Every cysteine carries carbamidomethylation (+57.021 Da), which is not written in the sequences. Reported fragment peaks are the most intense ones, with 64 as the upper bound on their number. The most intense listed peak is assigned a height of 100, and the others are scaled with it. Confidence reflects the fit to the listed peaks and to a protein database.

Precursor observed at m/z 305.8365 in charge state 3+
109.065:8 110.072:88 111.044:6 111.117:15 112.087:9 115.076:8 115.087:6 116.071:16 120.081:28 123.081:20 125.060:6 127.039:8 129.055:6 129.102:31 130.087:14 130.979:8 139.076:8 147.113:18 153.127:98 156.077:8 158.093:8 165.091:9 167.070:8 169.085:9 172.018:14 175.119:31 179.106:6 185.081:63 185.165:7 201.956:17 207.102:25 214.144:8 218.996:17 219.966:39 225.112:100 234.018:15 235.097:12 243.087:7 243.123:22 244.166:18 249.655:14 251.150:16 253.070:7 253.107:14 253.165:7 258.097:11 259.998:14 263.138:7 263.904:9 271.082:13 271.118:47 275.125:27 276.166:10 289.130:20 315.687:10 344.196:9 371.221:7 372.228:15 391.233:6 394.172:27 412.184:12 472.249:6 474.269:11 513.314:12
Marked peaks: {"y1 +K": 147.113, "y2 +P": 244.166, "y3 +F": 391.233, "b2 +HH": 275.125, "b3 +H": 412.184, "b4 2+ +L": 263.138, "y1-H2O": 129.102, "y1-NH3": 130.087, "b3-H2O": 394.172, "immonium H": 110.072, "immonium F": 120.081}
Best match: HHHLFPK
ID confidence: fairly confident, 95%
Monoisotopic mass: 914.4875 Da | Precursor mass error: +0.2 ppm | Matched intensity: 24% | Backbone bonds with an ion: 5 of 6 | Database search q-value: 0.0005 | Order not shown by the fragments: none

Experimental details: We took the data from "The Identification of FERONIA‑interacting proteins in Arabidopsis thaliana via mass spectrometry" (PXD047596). The origin of the sample is Arabidopsis thaliana. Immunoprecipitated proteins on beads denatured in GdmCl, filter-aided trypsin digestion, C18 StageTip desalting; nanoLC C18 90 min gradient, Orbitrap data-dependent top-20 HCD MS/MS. For digestion, trypsin was used. For these measurements the instrument was Q Exactive HF-X and fragmentation was done by HCD.